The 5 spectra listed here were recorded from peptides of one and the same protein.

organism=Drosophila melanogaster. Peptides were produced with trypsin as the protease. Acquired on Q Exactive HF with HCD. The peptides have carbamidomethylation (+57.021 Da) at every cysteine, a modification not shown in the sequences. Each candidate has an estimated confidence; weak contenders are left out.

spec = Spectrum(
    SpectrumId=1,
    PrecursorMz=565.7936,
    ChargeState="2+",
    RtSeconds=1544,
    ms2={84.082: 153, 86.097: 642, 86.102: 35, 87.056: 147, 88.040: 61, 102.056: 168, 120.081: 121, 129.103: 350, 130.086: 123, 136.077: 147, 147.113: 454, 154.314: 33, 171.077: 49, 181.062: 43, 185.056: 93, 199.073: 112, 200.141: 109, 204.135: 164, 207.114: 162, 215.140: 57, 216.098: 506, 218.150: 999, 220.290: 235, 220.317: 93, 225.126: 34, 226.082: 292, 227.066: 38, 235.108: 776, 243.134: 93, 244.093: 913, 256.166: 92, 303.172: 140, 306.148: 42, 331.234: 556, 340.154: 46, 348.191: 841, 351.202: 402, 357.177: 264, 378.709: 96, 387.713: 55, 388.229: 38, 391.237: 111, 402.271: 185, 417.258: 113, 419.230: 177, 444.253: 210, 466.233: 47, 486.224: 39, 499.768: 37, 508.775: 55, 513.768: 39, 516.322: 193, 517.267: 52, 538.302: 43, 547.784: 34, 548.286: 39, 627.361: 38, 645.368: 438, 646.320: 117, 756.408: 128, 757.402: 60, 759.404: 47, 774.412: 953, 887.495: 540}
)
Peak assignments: 147.11 is y1 +K | 417.26 is y3 +NR | 516.32 is y4 +V | 645.37 is y5 +E | 774.41 is y6 +E | 387.71 is y6(2+) | 887.50 is y7 +I | 444.25 is y7(2+) | 508.78 is y8(2+) +E | 244.09 is b2 +NE | 357.18 is b3 +I | 486.22 is b4 +E | 129.10 is y1-18 | 130.09 is y1-17 | 627.36 is y5-18 | 756.41 is y6-18 | 378.71 is y6-18(2+) | 499.77 is y8-18(2+) | 226.08 is b2-18 | 227.07 is b2-17 | 340.15 is b3-17 | 87.06 is a1 | 216.10 is a2 | 215.14 is internal-EI-28 | 225.13 is internal-EI-18 | 243.13 is internal-EI | 84.08 is immonium K-17 | 86.10 is immonium L/I | 102.06 is immonium E
Plausible peptides:
* NEIEEVNRK - 99%

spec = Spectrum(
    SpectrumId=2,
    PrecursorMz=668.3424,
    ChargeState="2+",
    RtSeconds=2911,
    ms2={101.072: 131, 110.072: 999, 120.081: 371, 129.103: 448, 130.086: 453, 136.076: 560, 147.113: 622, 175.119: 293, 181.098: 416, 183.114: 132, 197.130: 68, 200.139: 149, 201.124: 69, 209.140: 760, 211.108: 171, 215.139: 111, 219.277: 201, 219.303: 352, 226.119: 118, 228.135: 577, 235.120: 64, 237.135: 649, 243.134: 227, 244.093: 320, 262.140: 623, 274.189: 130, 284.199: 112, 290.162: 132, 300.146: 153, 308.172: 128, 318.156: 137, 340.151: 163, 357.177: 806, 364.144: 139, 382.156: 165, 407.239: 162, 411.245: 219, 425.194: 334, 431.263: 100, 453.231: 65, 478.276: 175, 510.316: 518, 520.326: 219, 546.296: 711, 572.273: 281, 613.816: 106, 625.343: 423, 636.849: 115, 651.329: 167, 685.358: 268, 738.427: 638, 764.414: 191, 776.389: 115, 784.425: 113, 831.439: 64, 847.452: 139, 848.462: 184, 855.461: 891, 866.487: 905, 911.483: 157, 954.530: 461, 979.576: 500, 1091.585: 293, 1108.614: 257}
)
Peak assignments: 147.11 is y1 +K | 262.14 is y2 +D | 572.27 is y4 +FY | 685.36 is y5 +L | 784.43 is y6 +V | 855.46 is y7 +A | 954.53 is y8 +V | 1091.59 is y9 +H | 546.30 is y9(2+) | 382.16 is b3 +M(ox)PH | 651.33 is b6 +VAV | 764.41 is b7 +L | 911.48 is b8 +F | 129.10 is y1-18 | 130.09 is y1-17 | 181.10 is b2-64 | 318.16 is b3-64 | 364.14 is b3-18 | 284.20 is internal-AVL | 308.17 is internal-HVA | 407.24 is internal-HVAV | 431.26 is internal-AVLF | 110.07 is immonium H | 120.08 is immonium F | 136.08 is immonium Y
Plausible peptides:
* M(ox)PHVAVLFYDK - 99%
Probable second peptide in the scan: INELQLDVHVR (2+), giving 175.12 is y1 | 228.14 is b2 | 274.19 is y2 | 357.18 is b3 | 411.25 is y3 | 510.32 is y4 | 625.34 is y5 | 738.43 is y6 | 866.49 is y7 | 979.58 is y8 | 1108.61 is y9

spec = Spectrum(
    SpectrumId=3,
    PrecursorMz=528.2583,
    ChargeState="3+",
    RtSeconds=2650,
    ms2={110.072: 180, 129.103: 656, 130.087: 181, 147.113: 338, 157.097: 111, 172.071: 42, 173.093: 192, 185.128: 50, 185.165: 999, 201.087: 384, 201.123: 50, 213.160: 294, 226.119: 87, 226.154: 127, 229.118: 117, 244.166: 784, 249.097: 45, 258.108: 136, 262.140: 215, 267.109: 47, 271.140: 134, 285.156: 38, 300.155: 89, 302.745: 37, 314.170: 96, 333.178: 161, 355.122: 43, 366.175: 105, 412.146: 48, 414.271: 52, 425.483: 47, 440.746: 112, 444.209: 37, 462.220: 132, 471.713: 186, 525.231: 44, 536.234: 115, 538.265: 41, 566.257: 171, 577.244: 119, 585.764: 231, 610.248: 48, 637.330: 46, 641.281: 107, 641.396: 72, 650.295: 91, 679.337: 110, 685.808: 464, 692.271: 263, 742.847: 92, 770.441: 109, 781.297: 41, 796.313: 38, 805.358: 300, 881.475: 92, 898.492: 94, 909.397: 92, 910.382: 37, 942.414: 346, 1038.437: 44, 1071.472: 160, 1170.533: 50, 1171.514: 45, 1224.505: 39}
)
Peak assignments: 147.11 is y1 +K | 262.14 is y2 +D | 333.18 is y3 +A | 462.22 is y4 +E | 577.24 is y5 +D | 692.27 is y6 +D | 805.36 is y7 +I | 942.41 is y8 +H | 471.71 is y8(2+) | 536.23 is y9(2+) +E | 1170.53 is y10 +V | 585.76 is y10(2+) | 650.30 is y11(2+) +E | 685.81 is y12(2+) +A | 213.16 is b2 +VL | 129.10 is y1-18 | 130.09 is y1-17 | 444.21 is y4-18 | 641.28 is y11-18(2+) | 185.17 is a2 | 173.09 is internal-AE-28 | 185.13 is internal-LA | 201.09 is internal-AE | 201.12 is internal-EV-28 | 229.12 is internal-EV | 249.10 is internal-EH-18 | 267.11 is internal-EH | 300.16 is internal-AEV | 314.17 is internal-LAE | 366.18 is internal-VEH | 110.07 is immonium H
Plausible peptides:
* VLAEVEHIDDEADK - 99%

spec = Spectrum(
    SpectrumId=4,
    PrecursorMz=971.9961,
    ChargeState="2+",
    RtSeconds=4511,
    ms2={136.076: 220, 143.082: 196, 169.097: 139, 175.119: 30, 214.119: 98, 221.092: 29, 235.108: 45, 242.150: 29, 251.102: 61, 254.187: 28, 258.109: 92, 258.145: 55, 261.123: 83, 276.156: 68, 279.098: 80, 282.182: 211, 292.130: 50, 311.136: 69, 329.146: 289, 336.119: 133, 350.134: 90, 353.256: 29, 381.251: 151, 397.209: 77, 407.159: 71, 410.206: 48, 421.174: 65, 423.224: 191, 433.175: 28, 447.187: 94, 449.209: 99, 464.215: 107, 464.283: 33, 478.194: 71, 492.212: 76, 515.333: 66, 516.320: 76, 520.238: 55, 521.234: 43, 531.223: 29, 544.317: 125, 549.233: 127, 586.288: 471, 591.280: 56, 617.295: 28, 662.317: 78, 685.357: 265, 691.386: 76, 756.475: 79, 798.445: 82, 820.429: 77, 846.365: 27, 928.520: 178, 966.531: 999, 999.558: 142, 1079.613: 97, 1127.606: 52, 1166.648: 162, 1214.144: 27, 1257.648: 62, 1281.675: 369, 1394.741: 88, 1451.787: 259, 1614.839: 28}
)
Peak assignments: 276.16 is y2 +EK | 423.22 is y3 +F | 586.29 is y4 +Y | 685.36 is y5 +V | 798.45 is y6 +I | 966.53 is y8 +PA | 1079.61 is y9 +I | 1166.65 is y10 +S | 1281.68 is y11 +D | 1451.79 is y13 +GI | 1614.84 is y14 +Y | 143.08 is b2 +AA | 214.12 is b3 +A | 329.15 is b4 +D | 492.21 is b5 +Y | 549.23 is b6 +G | 662.32 is b7 +I | 258.15 is y2-18 | 311.14 is b4-18 | 531.22 is b6-18 | 846.37 is b9-18 | 464.22 is a5 | 521.23 is a6 | 169.10 is internal-PA | 221.09 is internal-YG | 251.10 is internal-DY-28 | 258.11 is internal-AAD | 279.10 is internal-DY | 282.18 is internal-IPA | 336.12 is internal-DYG | 350.13 is internal-ADY | 381.25 is internal-PAIV | 407.16 is internal-ADYG | 410.21 is internal-VYF | 421.17 is internal-AADY | 544.32 is internal-PAIVY | 691.39 is internal-PAIVYF | 136.08 is immonium Y
Plausible peptides:
* AAADYGIDSIPAIVYFEK - 99%

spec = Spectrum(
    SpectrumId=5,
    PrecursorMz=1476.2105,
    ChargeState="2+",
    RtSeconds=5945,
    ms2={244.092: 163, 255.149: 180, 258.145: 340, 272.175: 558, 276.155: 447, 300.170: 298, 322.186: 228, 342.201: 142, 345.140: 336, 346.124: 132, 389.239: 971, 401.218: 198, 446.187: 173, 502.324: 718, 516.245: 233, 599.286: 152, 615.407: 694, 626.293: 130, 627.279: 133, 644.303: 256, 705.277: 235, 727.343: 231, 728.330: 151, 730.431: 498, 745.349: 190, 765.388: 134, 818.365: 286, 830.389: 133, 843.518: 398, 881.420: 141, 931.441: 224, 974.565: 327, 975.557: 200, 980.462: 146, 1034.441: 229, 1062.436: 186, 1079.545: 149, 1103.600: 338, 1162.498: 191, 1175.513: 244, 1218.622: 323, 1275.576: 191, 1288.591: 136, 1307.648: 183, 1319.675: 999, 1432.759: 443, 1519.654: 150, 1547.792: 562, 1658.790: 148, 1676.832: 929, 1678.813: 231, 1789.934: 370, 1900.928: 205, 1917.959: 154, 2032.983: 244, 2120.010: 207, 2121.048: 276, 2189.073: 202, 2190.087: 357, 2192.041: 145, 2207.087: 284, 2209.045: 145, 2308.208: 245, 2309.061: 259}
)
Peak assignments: 276.16 is y2 +EK | 389.24 is y3 +I | 502.32 is y4 +I | 615.41 is y5 +L | 730.43 is y6 +D | 843.52 is y7 +L | 974.57 is y8 +M | 1103.60 is y9 +E | 1218.62 is y10 +D | 1319.68 is y11 +T | 1432.76 is y12 +I | 1547.79 is y13 +D | 1676.83 is y14 +E | 1917.96 is y16 +QI | 2032.98 is y17 +D | 300.17 is b2 +WL | 401.22 is b3 +T | 516.25 is b4 +D | 644.30 is b5 +Q | 745.35 is b6 +T | 1034.44 is b9 +SSD | 1162.50 is b10 +Q | 1275.58 is b11 +I | 1519.65 is b13 +ED | 258.15 is y2-18 | 765.39 is y13-18(2+) | 1900.93 is y16-17 | 626.29 is b5-18 | 627.28 is b5-17 | 727.34 is b6-18 | 728.33 is b6-17 | 272.18 is a2 | 244.09 is internal-DQ | 342.20 is internal-LDL | 345.14 is internal-TDQ | 346.12 is internal-TDE | 446.19 is internal-TDQT
Plausible peptides:
* WLTDQTSSDQIEDITDEMLDLIIEK - 99%

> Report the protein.
Hulk, isoform F (hlk, E1JGY6).